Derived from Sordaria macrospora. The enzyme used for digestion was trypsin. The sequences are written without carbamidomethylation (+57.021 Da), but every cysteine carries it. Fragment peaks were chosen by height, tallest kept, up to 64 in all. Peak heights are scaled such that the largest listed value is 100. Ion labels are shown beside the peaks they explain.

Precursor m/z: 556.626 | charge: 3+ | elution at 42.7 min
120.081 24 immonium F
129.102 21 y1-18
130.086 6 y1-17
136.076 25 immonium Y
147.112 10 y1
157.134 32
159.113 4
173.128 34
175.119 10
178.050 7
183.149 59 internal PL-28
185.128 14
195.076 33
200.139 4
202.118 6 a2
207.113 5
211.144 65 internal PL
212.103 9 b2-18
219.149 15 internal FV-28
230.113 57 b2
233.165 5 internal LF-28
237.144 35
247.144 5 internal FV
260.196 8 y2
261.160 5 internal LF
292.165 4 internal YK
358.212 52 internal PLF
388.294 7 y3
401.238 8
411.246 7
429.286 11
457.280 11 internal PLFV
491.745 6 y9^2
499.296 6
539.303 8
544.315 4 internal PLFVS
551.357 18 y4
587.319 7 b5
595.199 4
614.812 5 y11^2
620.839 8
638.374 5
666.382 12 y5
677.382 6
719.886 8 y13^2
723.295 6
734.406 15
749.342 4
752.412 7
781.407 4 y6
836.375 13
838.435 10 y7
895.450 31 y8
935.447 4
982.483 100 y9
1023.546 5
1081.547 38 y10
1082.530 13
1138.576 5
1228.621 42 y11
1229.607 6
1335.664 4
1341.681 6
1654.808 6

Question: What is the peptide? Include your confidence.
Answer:
- TQPLFVSGGDDYKIK (confidence 99%)

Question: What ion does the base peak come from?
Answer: Peak m/z 982.483 -> y9: the last 9 residues (SGGDDYKIK), charge 1+.